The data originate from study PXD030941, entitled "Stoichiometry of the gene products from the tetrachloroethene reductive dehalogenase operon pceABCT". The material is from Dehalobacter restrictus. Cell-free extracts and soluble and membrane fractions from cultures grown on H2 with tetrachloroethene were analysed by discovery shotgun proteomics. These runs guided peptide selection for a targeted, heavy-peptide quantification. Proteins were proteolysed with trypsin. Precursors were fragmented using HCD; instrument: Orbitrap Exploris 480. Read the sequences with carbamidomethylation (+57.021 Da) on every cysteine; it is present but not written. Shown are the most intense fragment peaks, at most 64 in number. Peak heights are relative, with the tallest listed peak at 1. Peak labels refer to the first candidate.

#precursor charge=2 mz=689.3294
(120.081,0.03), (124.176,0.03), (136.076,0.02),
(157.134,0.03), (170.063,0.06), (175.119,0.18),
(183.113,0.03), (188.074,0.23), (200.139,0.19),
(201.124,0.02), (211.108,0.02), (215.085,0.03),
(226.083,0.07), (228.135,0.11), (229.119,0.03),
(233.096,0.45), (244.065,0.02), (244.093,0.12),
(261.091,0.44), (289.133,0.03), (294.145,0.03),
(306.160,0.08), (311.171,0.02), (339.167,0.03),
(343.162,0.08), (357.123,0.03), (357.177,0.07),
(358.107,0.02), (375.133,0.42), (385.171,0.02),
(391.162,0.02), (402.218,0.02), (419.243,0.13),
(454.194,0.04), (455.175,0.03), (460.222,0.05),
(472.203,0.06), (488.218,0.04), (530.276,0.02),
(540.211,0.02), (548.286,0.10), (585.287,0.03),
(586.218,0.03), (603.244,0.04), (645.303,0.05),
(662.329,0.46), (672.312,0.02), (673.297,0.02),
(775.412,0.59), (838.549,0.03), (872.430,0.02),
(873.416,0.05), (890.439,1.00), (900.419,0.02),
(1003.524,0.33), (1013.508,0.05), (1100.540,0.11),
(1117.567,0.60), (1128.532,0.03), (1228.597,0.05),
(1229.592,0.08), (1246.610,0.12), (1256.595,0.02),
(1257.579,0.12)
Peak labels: y1 +R 175.119, y2 +M 306.160, y3 +L 419.243, y4 +E 548.286, y5 +N 662.329, y6 +I 775.412, y7 +D 890.439, y8 +L 1003.524, y9 +N 1117.567, y10 +E 1246.610, b2 +ME 261.091, b3 +N 375.133, b4 +L 488.218, b5 +D 603.244, y2-NH3 289.133, y3-NH3 402.218, y4-H2O 530.276, y5-NH3 645.303, y7-H2O 872.430, y7-NH3 873.416, y9-NH3 1100.540, y10-H2O 1228.597, y10-NH3 1229.592, b3-H2O 357.123, b3-NH3 358.107, b5-NH3 586.218, a2 233.096, a4 460.222, internal NL-CO 200.139, internal LD-CO 201.124, internal EN-H2O 226.083, internal NL 228.135, internal LD 229.119, internal EN 244.093, internal ENL-H2O 339.167, internal NLD 343.162, internal ENL 357.177, internal ENLD 472.203
Leading candidate: MENLDINELMR, 99%
Modifications: none | Formula: C56H96N16O20S2 | Theoretical neutral mass: 1376.6428 Da | Precursor error: +1.0 ppm | Explained intensity: 86% | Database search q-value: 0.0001 | Source protein: Lysine--tRNA ligase (lysS, A0A857DGK2) | Location: 1-11